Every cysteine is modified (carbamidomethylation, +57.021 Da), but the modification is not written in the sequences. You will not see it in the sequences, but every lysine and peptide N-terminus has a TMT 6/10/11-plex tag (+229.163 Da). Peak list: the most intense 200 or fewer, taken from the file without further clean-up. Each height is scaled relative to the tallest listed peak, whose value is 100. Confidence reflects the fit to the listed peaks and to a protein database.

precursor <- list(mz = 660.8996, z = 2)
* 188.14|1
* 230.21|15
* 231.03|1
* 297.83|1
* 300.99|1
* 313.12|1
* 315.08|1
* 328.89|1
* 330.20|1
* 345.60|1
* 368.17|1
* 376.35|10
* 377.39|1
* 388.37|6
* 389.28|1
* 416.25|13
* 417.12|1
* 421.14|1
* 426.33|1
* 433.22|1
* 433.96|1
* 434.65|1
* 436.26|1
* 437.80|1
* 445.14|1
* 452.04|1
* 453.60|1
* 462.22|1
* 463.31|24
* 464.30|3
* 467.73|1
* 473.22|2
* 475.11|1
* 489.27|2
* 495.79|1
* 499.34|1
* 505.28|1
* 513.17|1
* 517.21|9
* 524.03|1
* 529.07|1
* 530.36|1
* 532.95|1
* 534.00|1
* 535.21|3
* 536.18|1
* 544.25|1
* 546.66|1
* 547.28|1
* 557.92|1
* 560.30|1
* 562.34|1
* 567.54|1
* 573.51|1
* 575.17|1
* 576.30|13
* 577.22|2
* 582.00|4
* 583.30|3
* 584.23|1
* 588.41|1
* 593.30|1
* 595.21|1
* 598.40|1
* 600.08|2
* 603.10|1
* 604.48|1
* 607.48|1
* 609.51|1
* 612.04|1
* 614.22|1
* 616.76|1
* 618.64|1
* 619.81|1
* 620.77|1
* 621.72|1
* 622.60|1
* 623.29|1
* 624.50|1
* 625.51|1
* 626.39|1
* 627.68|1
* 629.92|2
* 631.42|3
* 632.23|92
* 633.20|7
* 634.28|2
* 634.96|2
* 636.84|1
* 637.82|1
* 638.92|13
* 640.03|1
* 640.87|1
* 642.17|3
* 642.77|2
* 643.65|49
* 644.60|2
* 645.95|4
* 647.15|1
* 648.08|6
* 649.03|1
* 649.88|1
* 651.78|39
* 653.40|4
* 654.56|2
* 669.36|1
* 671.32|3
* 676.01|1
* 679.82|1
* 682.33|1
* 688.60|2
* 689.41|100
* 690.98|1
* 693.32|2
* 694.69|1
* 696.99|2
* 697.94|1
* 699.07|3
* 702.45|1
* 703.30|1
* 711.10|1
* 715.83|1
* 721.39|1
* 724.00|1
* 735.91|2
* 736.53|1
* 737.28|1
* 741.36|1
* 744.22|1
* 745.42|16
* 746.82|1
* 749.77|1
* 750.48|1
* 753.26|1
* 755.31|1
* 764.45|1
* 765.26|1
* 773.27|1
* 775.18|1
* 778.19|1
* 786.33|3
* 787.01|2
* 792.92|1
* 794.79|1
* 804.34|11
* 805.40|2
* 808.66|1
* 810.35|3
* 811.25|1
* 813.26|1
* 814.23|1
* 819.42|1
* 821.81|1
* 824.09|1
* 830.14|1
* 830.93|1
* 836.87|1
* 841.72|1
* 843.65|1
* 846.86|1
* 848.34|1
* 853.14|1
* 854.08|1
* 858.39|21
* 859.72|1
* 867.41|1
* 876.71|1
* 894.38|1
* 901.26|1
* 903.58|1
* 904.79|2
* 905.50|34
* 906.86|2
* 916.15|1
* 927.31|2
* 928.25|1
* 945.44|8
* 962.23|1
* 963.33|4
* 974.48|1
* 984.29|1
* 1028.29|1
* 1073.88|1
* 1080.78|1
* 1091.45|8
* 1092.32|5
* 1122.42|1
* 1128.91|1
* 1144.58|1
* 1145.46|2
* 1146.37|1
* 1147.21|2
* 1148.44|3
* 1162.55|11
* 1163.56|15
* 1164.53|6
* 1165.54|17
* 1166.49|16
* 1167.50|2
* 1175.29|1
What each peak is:
y1 376.35
y2 463.31
y3 576.30
y4 689.41
y5 804.34
y6 905.50
b1 416.25
b2 517.21
b3 632.23
b4 745.42
b5 858.39
b6 945.44
y4-H2O 671.32
y5-H2O 786.33
prec-H2O^2 651.78
y1 M+1 377.39
b1 M+1 417.12
y2 M+1 464.30
y3 M+1 577.22
b3 M+1 633.20
y5 M+1 805.40
Match: WTDLLSK
Certainty: high, 99%
Could also be: none
Modified residues: only the fixed ones
Elemental formula: C56[13C]8H103N11[15N]2O16
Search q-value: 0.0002
Organism: Mus musculus
Residues whose order the peaks leave open: none

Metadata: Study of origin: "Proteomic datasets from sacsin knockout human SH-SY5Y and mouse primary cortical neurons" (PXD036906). Sample source (organism): Mus musculus. Proteins were proteolysed with trypsin. For these spectra the fragmentation method was CID. The fragment scans are low resolution (about ±0.5 m/z).